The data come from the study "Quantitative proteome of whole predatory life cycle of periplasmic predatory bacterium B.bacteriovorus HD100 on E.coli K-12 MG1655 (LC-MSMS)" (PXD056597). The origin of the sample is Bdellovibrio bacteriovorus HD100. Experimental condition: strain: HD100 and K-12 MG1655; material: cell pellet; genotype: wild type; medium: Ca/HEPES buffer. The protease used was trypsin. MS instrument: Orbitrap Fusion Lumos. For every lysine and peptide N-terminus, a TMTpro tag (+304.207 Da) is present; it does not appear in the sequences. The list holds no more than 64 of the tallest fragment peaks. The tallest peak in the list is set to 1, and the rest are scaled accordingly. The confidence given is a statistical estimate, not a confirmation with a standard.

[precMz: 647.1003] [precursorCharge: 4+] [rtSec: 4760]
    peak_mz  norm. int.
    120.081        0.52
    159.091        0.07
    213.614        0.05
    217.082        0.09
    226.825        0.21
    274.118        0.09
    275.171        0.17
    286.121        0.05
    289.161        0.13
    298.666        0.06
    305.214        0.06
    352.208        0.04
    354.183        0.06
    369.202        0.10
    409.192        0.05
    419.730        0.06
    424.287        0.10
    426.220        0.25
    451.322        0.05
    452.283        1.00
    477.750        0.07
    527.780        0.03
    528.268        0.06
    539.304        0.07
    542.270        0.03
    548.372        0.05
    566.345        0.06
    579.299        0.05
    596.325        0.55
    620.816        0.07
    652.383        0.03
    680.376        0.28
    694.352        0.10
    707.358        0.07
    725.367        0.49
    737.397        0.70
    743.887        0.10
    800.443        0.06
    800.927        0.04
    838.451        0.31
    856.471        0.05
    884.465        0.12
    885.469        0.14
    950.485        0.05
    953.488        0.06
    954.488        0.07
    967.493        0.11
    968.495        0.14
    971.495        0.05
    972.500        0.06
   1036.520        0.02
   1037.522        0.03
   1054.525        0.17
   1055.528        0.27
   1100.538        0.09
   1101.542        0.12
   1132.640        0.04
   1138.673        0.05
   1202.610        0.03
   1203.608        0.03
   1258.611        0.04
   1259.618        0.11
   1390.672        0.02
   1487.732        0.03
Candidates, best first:
- RYFAPDGEFVLWPHDK | 99%
Modified residues: only the fixed ones; Chemical formula: C111[13C]14H179N25[15N]4O30; Mass error: -0.1 ppm; Share of listed intensity explained: 19%; Neutral mass: 2584.372 Da
Peak annotations: 451.322 (y1); 566.345 (y2); 352.208 (y3²⁺); 800.443 (y4); 527.780 (b6²⁺); 620.816 (b8²⁺); 694.352 (b9²⁺); 743.887 (b10²⁺); 972.500 (y14-H2O²⁺); 1054.525 (y15-NH3²⁺); 1037.522 (b6-NH3); 884.465 (b12-H2O²⁺); 120.081 (imm. F); 159.091 (imm. W); 305.214 (whole tag)
Another precursor seems to contribute: FPMGFSELEGIHNR, charge 3, m/z 646.67; its peaks: 289.161 (y2); 426.220 (y3); 539.304 (y4); 596.325 (y5); 680.376 (b3); 725.367 (y6); 737.397 (b4); 838.451 (y7); 967.493 (y8); 971.495 (b6); 1100.538 (b7); 1258.611 (y11)